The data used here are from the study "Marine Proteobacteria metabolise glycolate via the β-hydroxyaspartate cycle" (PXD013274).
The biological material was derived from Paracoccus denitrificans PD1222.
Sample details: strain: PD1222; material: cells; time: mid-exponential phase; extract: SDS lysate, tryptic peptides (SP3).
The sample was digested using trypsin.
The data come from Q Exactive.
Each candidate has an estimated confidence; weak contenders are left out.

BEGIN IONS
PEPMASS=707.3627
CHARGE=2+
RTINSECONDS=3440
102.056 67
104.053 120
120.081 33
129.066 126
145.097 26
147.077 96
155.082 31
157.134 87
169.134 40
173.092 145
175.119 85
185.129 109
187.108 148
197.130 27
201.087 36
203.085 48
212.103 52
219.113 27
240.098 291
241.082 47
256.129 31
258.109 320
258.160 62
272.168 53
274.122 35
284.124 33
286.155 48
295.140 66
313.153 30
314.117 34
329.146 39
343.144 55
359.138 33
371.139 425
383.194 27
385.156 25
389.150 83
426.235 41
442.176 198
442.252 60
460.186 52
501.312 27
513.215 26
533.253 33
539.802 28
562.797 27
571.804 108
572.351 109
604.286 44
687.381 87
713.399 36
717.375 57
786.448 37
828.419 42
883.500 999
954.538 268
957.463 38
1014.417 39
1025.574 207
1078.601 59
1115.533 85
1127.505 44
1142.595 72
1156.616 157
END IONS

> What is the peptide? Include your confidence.
EQMAAPVDAAALAR (0.99)

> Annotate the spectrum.
a1 at 102.056 | imm M at 104.053 | internal-AL-28 at 157.134 | internal-PV-28 at 169.134 | y1 at 175.119 | internal-AL at 185.129 | internal-PV at 197.130 | internal-MA at 203.085 | b2-18 at 240.098 | b2-17 at 241.082 | b2 at 258.109 | internal-MAA at 274.122 | internal-DAAA at 329.146 | b3-18 at 371.139 | internal-APVD at 383.194 | b3 at 389.150 | b4-18 at 442.176 | y9^2 at 442.252 | b4 at 460.186 | y5 at 501.312 | b5-18 at 513.215 | y6 at 572.351 | y7 at 687.381 | y8 at 786.448 | y9 at 883.500 | y10 at 954.538 | y11 at 1025.574 | y12 at 1156.616
Another precursor seems to contribute: TAVPGTGIIAGGPM(ox)R (2+, m/z 707.38): b2 at 173.092 | b5 at 426.235 | y5 at 533.253 | y6 at 604.286 | y7 at 717.375 | y12 at 1142.595